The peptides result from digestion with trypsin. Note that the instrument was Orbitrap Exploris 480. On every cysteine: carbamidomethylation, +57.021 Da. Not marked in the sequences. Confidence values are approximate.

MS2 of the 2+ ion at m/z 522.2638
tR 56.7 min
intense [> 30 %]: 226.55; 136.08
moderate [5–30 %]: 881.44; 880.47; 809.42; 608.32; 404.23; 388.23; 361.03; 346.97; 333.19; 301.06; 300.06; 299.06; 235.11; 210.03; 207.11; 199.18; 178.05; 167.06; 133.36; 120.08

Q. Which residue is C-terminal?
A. Lysine, written K.

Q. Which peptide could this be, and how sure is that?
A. YAEYIAWK
Certainty: near certain, 99%
Lower-ranked matches: none

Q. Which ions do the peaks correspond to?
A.
136.08	Imm-Y
207.11	a2
235.11	b2
333.19	y2
404.23	y3
809.42	y6
880.47	y7